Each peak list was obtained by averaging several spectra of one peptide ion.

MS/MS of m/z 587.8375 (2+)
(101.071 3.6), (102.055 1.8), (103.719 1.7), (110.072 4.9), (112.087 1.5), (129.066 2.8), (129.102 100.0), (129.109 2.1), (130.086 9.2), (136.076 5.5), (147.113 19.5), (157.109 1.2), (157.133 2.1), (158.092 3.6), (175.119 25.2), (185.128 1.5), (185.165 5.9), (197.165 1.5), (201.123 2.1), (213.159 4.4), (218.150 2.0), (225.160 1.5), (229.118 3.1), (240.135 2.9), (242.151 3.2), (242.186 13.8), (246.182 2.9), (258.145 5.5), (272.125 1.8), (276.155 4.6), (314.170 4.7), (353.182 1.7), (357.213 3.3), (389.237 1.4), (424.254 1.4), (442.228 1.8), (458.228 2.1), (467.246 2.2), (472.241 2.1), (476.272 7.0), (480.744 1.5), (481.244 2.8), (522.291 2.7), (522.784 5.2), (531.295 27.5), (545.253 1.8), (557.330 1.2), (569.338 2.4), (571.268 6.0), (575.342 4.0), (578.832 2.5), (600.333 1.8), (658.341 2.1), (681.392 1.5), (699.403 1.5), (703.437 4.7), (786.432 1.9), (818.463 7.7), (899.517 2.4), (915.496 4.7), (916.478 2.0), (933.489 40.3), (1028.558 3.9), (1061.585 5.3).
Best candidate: IKDDKVSLEK
Posterior probability: 99%
Other candidates: none found
Molecular formula: C51H91N13O18
Calculated mass: 1173.6605 Da
Share of listed intensity explained: 71%
Backbone bonds with an ion: 9 of 9
Organism: Escherichia coli
Residues whose order the peaks leave open: none
Fragment ions:
y1-18 129.102
y8 933.489
y9^2 531.295
y1 147.113
b2 242.186
y1-17 130.086
y7 818.463
y4 476.272
y2-18 258.145
y9 1061.585
y9-17^2 522.784
y6 703.437
y2 276.155
y5 575.342
b9 1028.558
b3 357.213
y9-18^2 522.291
prec-18^2 578.832
b8 899.517
y8^2 467.246
b4 472.241
DDKV internal 458.228
SL internal 201.123
b7 786.432
Imm-E 102.055
b5 600.333
b6 699.403
b6-18 681.392
b2-17 225.160
y3 389.237
y5-18 557.330

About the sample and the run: Derived from Escherichia coli. For these spectra the fragmentation method was HCD.